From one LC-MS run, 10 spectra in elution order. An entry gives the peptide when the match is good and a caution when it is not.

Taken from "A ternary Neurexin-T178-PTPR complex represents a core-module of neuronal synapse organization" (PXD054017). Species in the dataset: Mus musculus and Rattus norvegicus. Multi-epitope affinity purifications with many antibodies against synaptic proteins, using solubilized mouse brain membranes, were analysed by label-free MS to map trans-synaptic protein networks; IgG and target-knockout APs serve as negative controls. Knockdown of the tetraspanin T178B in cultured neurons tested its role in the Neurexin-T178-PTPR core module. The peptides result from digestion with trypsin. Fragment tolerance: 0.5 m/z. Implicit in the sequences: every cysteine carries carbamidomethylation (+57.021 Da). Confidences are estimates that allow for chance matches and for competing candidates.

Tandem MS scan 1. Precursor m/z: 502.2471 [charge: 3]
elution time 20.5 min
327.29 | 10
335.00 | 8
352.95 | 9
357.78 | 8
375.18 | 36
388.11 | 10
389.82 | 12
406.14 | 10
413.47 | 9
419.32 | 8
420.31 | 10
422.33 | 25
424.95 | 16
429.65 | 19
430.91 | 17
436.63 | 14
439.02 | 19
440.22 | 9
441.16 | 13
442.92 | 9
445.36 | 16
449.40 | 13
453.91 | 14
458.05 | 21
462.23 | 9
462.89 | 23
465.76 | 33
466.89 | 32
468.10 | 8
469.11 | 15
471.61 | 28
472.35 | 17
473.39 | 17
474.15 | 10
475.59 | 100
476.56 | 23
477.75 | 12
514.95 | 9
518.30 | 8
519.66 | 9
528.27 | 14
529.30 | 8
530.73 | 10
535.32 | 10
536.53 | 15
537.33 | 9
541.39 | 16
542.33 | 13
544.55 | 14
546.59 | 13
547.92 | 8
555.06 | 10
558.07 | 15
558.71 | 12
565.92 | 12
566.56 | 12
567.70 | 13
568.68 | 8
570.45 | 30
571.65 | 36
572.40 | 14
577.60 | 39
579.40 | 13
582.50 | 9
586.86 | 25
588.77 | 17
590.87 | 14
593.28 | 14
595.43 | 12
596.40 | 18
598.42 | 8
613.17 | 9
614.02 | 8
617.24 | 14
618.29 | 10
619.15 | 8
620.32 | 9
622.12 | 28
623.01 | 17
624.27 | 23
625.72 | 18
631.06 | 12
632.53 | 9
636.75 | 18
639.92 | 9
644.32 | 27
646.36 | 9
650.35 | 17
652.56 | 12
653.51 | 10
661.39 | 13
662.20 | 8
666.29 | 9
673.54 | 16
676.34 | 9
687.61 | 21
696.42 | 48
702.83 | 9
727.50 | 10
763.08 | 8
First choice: ISQHGGSSTS(fo)LSSTK
ID confidence: 45%
Runners-up: ISQHGGSS(fo)TSLSSTK, probability 15%; ISQHGGS(fo)STSLSSTK, probability 10%; ISQHGGSST(fo)SLSSTK, probability 10%
Marked peaks under the best match: {"y3": 335.00, "y4": 422.33, "y5": 535.32, "y6": 650.35, "y14 2+": 696.42}

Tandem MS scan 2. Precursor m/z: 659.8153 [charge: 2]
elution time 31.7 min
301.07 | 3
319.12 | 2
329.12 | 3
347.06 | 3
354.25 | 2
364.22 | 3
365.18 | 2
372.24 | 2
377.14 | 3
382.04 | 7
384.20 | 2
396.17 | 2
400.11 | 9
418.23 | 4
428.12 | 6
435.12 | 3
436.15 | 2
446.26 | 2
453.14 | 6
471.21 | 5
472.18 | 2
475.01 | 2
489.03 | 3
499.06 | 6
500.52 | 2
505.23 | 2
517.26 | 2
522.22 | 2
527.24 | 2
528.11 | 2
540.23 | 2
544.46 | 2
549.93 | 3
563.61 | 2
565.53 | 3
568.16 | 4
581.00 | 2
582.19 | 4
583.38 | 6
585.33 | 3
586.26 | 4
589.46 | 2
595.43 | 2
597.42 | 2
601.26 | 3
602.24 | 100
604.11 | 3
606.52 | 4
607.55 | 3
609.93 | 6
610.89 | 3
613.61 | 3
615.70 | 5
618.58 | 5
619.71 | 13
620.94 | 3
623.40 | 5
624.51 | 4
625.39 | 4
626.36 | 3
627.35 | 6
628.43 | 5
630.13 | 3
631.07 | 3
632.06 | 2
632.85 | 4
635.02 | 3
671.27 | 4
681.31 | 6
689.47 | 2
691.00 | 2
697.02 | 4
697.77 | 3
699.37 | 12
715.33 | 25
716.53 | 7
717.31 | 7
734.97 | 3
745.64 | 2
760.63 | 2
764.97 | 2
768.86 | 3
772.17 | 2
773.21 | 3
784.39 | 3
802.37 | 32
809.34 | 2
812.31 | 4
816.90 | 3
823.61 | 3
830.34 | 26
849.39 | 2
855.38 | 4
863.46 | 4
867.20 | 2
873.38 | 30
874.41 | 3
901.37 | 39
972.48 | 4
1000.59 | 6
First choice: SSGS(fo)VASLPQSDR
ID confidence: 25%
Runners-up: SSGSVAS(fo)LPQSDR, probability 25%; SS(fo)GSVASLPQSDR, probability 15%; S(fo)SGSVASLPQSDR, probability 10%
Marked peaks under the best match: {"b4-H2O": 329.12, "b4": 347.06, "y3": 377.14, "b5-H2O": 428.12, "y4": 505.23, "b7-H2O": 586.26, "y5": 602.24, "b8-H2O": 699.37, "y6": 715.33, "b8": 717.31, "y7-H2O": 784.39, "y7": 802.37, "y8-H2O": 855.38, "y8": 873.38, "y8 iso1": 874.41, "y9": 972.48}

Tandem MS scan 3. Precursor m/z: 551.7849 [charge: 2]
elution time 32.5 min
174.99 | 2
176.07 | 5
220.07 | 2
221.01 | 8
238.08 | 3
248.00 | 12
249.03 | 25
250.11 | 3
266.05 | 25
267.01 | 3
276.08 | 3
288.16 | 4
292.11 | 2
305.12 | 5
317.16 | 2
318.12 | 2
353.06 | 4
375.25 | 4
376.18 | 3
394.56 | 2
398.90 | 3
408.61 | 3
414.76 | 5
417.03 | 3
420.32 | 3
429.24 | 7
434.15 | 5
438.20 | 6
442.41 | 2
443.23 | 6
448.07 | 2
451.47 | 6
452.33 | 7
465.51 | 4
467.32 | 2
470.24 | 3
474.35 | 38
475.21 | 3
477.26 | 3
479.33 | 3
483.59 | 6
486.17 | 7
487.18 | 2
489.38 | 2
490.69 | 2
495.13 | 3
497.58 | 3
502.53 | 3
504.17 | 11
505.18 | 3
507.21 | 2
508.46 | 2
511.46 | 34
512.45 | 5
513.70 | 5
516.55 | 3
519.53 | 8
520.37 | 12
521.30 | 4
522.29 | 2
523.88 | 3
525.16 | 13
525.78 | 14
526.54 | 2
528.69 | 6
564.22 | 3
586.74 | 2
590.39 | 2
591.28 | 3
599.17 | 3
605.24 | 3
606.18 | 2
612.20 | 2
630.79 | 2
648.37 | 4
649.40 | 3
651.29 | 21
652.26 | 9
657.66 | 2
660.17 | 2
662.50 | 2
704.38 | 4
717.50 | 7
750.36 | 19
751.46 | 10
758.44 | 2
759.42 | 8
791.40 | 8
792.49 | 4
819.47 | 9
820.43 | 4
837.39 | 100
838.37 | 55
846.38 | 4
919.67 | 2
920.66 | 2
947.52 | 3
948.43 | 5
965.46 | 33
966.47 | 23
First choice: HQSVFT(fo)VTR
ID confidence: 85%
Marked peaks: {"y1": 174.99, "a2": 238.08, "b2-H2O": 248.00, "b2-NH3": 249.03, "b2": 266.05, "y2": 276.08, "b3": 353.06, "y3": 375.25, "b4-H2O": 434.15, "y8-H2O 2+": 474.35, "y4-H2O": 486.17, "y4": 504.17, "y4 iso1": 505.18, "b5": 599.17, "y5": 651.29, "y5 iso1": 652.26, "y6": 750.36, "y6 iso1": 751.46, "y7-H2O": 819.47, "y7": 837.39, "y7 iso1": 838.37, "y8-NH3": 948.43, "y8": 965.46, "y8 iso1": 966.47}

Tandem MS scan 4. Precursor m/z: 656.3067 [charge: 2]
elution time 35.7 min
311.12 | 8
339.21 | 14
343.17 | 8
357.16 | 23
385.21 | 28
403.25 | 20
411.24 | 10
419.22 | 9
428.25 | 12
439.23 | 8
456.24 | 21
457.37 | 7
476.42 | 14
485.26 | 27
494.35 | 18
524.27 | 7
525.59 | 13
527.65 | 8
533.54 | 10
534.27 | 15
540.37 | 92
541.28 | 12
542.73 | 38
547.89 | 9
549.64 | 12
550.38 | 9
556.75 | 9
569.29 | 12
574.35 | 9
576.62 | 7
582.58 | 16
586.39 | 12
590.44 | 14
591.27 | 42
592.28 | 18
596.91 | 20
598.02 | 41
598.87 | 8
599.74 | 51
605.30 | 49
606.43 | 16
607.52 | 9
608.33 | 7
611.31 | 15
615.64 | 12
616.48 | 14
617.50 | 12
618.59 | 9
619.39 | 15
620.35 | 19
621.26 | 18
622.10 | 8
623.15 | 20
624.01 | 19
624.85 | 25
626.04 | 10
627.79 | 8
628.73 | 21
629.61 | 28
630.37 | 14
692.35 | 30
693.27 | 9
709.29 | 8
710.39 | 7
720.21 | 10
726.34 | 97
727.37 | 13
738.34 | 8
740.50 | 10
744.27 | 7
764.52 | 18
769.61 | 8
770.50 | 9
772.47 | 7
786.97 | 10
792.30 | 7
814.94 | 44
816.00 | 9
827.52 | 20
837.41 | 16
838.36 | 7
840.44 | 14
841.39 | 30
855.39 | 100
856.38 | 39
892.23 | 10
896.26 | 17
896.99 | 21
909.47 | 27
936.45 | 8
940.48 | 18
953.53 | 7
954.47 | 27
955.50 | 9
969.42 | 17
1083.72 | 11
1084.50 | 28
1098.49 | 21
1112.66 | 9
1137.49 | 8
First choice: LNDNEWHT(fo)VR
ID confidence: 85%
Marked peaks: {"b3": 343.17, "y3-H2O": 385.21, "y3": 403.25, "y6 2+": 428.25, "b4-H2O": 439.23, "y7 2+": 485.26, "y4": 540.37, "y4 iso1": 541.28, "y8 2+": 542.73, "y9 2+": 599.74, "y5": 726.34, "y5 iso1": 727.37, "a6": 744.27, "b6": 772.47, "y6-H2O": 837.41, "y6": 855.39, "y6 iso1": 856.38, "b7": 909.47, "y7": 969.42, "y8": 1084.50, "b9": 1137.49}

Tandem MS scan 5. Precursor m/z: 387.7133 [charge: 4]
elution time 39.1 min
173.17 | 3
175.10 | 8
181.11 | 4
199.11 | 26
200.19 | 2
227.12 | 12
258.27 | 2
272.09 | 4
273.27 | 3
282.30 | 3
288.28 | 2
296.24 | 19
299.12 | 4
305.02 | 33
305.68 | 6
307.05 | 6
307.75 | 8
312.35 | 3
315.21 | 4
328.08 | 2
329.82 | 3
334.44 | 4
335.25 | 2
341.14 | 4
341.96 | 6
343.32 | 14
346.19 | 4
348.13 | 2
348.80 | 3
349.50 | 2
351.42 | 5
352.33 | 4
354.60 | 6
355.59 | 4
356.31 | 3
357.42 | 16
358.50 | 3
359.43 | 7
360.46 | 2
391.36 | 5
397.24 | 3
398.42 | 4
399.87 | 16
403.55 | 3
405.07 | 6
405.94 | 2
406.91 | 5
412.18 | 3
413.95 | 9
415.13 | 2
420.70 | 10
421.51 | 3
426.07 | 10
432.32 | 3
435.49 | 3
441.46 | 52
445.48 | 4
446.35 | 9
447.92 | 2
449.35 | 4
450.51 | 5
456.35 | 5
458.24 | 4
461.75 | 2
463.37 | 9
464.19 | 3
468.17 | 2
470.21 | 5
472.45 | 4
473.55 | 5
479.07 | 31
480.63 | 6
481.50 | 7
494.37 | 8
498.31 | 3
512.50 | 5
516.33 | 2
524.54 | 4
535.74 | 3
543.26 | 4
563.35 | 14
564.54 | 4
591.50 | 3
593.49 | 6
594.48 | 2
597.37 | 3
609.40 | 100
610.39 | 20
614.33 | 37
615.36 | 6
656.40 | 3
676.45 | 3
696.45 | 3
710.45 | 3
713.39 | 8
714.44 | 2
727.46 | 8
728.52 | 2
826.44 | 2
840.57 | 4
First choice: LLNHYQAVPS(fo)LHK
ID confidence: 85%
Marked peaks: {"a2 or y3 2+": 199.11, "b2": 227.12, "y5 2+": 305.02, "b3": 341.14, "y3": 397.24, "b7 2+": 420.70, "y11 3+": 441.46, "y12 3+": 479.07, "y5": 609.40, "y5 iso1": 610.39}

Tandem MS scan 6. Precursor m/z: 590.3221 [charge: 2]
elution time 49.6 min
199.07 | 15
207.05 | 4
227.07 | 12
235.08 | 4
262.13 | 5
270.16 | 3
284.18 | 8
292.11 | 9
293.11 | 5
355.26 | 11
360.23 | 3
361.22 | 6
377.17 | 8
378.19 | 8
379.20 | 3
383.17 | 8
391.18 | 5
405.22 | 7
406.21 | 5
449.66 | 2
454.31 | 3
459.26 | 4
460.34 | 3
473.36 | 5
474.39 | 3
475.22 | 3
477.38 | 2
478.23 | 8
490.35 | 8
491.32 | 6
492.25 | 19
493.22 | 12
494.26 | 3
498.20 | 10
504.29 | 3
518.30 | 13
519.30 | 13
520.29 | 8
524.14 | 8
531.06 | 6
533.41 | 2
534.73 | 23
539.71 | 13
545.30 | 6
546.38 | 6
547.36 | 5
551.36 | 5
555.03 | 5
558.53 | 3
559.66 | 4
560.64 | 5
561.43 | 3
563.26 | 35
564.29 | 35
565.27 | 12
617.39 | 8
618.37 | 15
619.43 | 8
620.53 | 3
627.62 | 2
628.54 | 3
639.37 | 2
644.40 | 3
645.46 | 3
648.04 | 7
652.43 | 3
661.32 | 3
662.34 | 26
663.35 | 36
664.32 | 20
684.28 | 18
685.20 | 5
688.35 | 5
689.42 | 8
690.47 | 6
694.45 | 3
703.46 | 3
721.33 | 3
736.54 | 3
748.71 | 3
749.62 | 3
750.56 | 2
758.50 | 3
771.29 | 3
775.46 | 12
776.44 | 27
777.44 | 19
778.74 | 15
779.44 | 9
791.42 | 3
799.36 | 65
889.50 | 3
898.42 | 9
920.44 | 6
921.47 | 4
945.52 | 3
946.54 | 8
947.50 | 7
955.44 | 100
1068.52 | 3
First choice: AYGLLVATT(fo)SR
ID confidence: 70%
Runners-up: AYGLLVATTS(fo)R, probability 15%
Marked peaks under the best match: {"a2": 207.05, "b2": 235.08, "y2": 262.13, "b3": 292.11, "a4": 377.17, "y3": 391.18, "b4": 405.22, "y4-NH3": 475.22, "a5": 490.35, "y4": 492.25, "b5": 518.30, "y5-H2O": 545.30, "y5": 563.26, "b6": 617.39, "y6-H2O": 644.40, "y6": 662.34, "b7": 688.35, "y7": 775.46, "y9": 945.52}

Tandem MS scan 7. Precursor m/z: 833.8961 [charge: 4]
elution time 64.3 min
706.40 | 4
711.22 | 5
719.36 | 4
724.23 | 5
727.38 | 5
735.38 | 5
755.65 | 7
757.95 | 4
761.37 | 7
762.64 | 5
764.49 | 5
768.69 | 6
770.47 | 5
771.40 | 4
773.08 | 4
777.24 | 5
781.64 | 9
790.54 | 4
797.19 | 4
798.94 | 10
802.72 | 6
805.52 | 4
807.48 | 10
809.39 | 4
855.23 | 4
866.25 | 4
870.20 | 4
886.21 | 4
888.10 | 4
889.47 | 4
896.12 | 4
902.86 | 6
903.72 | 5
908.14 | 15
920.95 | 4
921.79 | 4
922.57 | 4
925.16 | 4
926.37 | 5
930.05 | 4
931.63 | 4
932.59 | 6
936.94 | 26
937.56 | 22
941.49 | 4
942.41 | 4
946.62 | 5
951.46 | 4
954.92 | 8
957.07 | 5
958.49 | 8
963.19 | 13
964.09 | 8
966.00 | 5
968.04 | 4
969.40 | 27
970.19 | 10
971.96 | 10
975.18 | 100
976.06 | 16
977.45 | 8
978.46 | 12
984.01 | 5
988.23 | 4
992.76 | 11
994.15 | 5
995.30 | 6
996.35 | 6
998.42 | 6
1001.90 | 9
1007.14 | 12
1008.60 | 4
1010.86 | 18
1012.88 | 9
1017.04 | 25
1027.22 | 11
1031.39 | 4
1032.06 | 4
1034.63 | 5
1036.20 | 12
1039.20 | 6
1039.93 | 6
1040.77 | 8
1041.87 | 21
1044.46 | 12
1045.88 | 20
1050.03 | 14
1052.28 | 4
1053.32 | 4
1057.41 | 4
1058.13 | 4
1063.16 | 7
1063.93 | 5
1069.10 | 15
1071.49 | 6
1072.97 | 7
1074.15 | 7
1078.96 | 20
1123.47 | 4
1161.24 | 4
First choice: none found

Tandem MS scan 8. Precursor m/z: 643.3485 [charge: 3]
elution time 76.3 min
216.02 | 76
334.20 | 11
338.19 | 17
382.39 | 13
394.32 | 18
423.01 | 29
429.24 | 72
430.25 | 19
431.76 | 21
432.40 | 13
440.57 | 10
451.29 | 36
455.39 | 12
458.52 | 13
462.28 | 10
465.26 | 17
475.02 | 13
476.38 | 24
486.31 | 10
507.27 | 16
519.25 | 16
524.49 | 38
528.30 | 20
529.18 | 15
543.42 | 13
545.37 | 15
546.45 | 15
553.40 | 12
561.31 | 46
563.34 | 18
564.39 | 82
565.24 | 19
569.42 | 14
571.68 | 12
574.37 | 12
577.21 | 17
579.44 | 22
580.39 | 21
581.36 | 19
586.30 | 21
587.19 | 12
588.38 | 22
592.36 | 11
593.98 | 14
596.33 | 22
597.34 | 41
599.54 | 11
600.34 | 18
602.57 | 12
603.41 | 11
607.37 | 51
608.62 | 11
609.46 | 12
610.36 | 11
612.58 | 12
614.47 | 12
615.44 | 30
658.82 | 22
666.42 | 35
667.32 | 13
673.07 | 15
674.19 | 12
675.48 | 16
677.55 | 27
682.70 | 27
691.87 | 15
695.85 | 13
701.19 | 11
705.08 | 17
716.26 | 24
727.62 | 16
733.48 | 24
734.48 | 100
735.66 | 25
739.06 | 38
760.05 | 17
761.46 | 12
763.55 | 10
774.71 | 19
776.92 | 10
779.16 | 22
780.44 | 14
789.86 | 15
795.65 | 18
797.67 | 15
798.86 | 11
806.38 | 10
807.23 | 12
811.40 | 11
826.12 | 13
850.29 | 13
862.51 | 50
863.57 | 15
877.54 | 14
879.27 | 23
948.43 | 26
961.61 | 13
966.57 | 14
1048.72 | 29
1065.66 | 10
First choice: GLYQGFNVSVQGIIIYR selected as M+1
ID confidence: 85%
Marked peaks: {"b3": 334.20, "y2": 338.19, "y3": 451.29, "b4": 462.28, "b5": 519.25, "b10-H2O 2+": 524.49, "y4": 564.39, "y4 iso1": 565.24, "y10 2+": 574.37, "b11 2+": 597.34, "b6": 666.42, "b6 iso1": 667.32, "y5": 677.55, "y12 2+": 705.08, "y13 2+": 733.48, "y6": 734.48, "y6 iso1": 735.66, "b14 2+": 739.06, "b7": 780.44, "b15 2+": 795.65, "y14 2+": 797.67, "y7": 862.51, "y7 iso1": 863.57, "y8": 961.61, "b9": 966.57, "y9": 1048.72, "b10": 1065.66}

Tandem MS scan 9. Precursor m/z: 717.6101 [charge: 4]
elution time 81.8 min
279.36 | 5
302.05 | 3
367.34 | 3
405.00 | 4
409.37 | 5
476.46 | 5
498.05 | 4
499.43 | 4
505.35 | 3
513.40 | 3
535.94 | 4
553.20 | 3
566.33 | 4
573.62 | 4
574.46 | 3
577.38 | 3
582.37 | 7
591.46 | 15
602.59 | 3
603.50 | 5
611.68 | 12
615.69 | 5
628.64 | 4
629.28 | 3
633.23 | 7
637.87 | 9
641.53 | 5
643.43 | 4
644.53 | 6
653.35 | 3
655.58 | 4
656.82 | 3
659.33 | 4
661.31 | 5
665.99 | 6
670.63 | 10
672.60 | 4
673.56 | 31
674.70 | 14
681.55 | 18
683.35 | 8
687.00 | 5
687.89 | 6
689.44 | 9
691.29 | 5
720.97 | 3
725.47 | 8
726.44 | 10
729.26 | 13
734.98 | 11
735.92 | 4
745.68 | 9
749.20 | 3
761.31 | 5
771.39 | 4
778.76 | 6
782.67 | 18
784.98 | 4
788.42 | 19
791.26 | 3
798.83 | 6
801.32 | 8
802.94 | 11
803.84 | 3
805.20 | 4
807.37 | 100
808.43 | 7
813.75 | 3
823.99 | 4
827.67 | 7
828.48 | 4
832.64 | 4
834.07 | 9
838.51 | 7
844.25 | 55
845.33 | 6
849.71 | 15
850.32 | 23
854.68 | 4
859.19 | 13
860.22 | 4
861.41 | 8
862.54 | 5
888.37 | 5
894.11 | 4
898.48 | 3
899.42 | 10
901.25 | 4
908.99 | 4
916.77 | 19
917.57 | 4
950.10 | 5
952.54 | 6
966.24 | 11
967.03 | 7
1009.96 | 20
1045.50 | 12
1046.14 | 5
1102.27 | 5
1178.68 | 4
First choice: DGFQGCLASVDLN(deam)GRLPDLINDALHR
ID confidence: 90%
Runners-up: DGFQGCLASVDLNGRLPDLIN(deam)DALHR, probability 5%
Marked peaks under the best match: {"b5": 505.35, "y18 3+": 673.56, "y6": 725.47, "y13 2+": 745.68, "y14 2+": 802.94, "y22 3+": 807.37, "y7": 838.51, "y23 3+ or y15-H2O 2+": 850.32, "y24 3+": 899.42, "y18 2+": 1009.96, "y19 2+": 1045.50}

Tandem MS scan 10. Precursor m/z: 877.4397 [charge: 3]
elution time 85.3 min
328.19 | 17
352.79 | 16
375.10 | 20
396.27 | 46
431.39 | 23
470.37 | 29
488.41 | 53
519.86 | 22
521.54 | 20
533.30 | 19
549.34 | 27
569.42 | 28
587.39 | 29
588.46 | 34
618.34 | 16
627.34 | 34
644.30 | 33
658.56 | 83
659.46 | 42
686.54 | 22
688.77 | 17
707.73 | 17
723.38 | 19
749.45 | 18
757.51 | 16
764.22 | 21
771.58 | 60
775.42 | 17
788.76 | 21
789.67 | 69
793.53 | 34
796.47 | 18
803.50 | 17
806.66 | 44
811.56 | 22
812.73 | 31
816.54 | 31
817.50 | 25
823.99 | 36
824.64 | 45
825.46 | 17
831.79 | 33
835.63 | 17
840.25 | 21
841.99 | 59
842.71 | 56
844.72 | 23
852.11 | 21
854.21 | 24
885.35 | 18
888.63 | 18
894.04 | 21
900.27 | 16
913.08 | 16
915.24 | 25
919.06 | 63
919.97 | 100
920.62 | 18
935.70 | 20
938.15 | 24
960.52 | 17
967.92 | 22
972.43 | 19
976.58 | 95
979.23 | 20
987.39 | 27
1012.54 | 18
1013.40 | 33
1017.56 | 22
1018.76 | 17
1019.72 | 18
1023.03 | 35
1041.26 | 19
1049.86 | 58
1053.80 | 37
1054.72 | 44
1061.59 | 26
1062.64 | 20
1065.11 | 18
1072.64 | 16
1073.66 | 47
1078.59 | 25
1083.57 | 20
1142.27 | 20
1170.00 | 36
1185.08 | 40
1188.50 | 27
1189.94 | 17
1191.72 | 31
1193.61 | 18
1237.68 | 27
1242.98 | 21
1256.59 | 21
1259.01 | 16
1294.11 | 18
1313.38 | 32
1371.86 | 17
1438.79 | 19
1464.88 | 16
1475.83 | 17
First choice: TTSADGFILFNSGDGNDFIAVELVK
ID confidence: 80%
Marked peaks: {"y4": 488.41, "b6": 533.30, "y5": 587.39, "y6": 658.56, "y6 iso1": 659.46, "y7": 771.58, "y15 2+": 789.67, "b8": 793.53, "y19 2+": 1049.86, "b24 2+": 1242.98}